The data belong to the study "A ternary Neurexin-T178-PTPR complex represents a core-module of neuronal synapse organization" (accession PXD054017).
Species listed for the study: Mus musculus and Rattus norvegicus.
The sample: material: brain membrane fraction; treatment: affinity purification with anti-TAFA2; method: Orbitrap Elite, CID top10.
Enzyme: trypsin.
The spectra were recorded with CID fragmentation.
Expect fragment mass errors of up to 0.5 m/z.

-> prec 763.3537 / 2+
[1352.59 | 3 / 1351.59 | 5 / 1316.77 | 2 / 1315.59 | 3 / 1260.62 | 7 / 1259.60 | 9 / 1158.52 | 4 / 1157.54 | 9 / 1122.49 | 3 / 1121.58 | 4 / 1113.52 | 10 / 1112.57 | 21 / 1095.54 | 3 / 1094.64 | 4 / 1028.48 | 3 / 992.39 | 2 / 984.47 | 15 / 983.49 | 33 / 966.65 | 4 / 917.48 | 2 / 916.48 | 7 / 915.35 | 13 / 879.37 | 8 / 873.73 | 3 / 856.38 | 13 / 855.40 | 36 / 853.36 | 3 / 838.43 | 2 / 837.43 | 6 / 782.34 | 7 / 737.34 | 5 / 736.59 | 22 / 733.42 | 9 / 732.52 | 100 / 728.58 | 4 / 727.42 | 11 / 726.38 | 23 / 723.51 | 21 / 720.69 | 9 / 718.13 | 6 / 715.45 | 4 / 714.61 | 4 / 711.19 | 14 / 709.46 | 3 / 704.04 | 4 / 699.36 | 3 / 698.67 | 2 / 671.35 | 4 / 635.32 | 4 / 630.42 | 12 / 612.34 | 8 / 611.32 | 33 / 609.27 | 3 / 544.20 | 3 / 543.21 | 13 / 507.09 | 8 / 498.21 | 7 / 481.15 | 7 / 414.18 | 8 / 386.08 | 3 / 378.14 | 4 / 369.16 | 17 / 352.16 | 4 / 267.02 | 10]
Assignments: 267.02 is b2+, 352.16 is y3-NH3+, 369.16 is y3+, 386.08 is a3+, 414.18 is b3+, 481.15 is y4-NH3+, 498.21 is y4+, 543.21 is b4+, 544.20 is b4+ iso1, 611.32 is y5+, 612.34 is y5+ iso1, 630.42 is y10++, 671.35 is b5+, 726.38 is y6+, 727.42 is y6+ iso1, 782.34 is b6-H2O+, 837.43 is y7-H2O+, 855.40 is y7+, 856.38 is y7+ iso1, 915.35 is b7+, 916.48 is b7+ iso1, 983.49 is y8+, 984.47 is y8+ iso1, 1028.48 is b8+, 1112.57 is y9+, 1113.52 is y9+ iso1, 1157.54 is b9+, 1158.52 is b9+ iso1, 1259.60 is y10+, 1260.62 is y10+ iso1, 1351.59 is b11+, 1352.59 is b11+ iso1
Peptide matches:
#1 [+27.9949]-THFEKEDLEGHR [90%]
Mods: formylation on the N-terminus | Calculated monoisotopic mass: 1524.6957 Da | Error: -1.9 ppm | Bond coverage: 9 of 11 | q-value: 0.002 | Observed mass: 1524.693 Da